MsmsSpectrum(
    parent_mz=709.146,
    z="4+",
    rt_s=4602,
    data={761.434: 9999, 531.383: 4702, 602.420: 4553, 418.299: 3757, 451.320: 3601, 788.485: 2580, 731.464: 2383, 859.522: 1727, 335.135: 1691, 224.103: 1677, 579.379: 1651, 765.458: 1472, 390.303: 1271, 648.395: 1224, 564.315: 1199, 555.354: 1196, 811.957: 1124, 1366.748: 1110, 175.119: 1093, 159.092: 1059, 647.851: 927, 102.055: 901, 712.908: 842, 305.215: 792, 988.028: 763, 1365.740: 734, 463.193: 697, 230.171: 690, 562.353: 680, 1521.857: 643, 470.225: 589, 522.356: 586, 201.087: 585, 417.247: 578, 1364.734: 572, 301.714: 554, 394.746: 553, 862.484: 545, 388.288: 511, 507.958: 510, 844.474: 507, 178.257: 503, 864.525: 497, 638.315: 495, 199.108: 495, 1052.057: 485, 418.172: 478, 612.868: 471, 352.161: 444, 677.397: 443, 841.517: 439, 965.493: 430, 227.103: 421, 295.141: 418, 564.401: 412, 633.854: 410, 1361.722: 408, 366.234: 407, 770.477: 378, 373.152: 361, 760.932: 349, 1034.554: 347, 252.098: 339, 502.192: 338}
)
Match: (+304.21)-IIAEGAN(-17.03)GPTTPEADK(+304.21)IFLER (70%)
Observed mass: 2832.555 Da
Labelled peaks: 102.06 = immonium E, 175.12 = y(1), 199.11 = internal-PT, 201.09 = internal-AE, 227.10 = internal-PE, 252.10 = internal-N(-17.03)GP, 305.22 = cleaved tag, 390.30 = a(1), 417.25 = y(3), 418.30 = b(1), 507.96 = y(10)³⁺, 531.38 = b(2), 555.35 = y(6)²⁺, 564.32 = y(4), 602.42 = b(3), 612.87 = y(7)²⁺, 677.40 = y(5), 712.91 = y(9)²⁺, 731.46 = b(4), 761.43 = y(10)²⁺, 770.48 = b(5)-H2O, 788.49 = b(5), 811.96 = y(11)²⁺, 841.52 = b(6)-H2O, 859.52 = b(6), 862.48 = y(12)²⁺, 988.03 = y(15)²⁺, 1052.06 = y(17)²⁺, 1521.86 = y(10)

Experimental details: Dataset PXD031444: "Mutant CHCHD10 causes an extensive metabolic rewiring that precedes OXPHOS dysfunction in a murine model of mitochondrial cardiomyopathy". Taxon: Mus musculus. Sample conditions: material: heart. Digestion was done with trypsin. Which instrument and fragmentation? Orbitrap Fusion Lumos and HCD.